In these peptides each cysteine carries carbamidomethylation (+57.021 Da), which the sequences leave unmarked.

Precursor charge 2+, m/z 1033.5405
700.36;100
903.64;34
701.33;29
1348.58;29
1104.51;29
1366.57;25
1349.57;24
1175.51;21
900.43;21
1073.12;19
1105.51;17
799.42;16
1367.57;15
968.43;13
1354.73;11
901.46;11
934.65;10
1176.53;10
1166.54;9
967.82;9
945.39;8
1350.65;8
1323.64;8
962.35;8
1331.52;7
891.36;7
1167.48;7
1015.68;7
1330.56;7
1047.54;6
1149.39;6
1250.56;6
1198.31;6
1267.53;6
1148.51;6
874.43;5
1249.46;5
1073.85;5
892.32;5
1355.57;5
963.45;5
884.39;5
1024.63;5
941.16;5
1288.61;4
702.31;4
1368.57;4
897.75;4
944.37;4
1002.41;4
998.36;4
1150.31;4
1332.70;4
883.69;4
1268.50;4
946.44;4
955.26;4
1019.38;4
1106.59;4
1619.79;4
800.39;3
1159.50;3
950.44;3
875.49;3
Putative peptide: VVTFGCNLAGFTVPANSALK - very high, 99%
Modifications: only the fixed ones
Error: -0.1 ppm
Order not fixed by the main ion series: T3-F4, G5-N7, P14-K20
Fragment ions: 700.36 y_7; 701.33 y_7+i; 799.42 y_8; 800.39 y_8+i; 874.43 b_8-NH3; 875.49 b_8-NH3+i; 891.36 b_8; 892.32 b_8+i; 900.43 y_9; 901.46 y_9+i; 934.65 y_18²⁺; 944.37 b_9-H2O; 945.39 b_9-NH3; 946.44 b_9-NH3+i; 962.35 b_9; 963.45 b_9+i; 1002.41 b_10-NH3; 1019.38 b_10; 1047.54 y_10; 1104.51 y_11; 1105.51 y_11+i; 1148.51 b_11-H2O; 1149.39 b_11-NH3; 1150.31 b_11-NH3+i; 1166.54 b_11; 1167.48 b_11+i; 1175.51 y_12; 1176.53 y_12+i; 1249.46 b_12-H2O; 1250.56 b_12-NH3; 1267.53 b_12; 1268.50 b_12+i; 1288.61 y_13; 1348.58 b_13-H2O; 1366.57 b_13; 1367.57 b_13+i; 1619.79 y_16

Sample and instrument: The analysed material came from Magallana gigas. The study asks how hypoxia-reoxygenation stress changes mitochondrial function and the mitochondrial proteome and phosphoproteome of the hypoxia-tolerant Pacific oyster. Gill mitochondria from oysters exposed to normoxia (control), 24 h hypoxia, or hypoxia followed by 1 h reoxygenation were analysed. Total mitochondrial proteome (n=3 per condition) and phosphoprotein-enriched fractions (n=5 per condition) were measured. Sample conditions: material: gill mitochondria; extract: phosphoprotein-enriched mitochondrial proteins. Cleaved with trypsin. Fragment masses are of low resolution, good to about 0.5 m/z.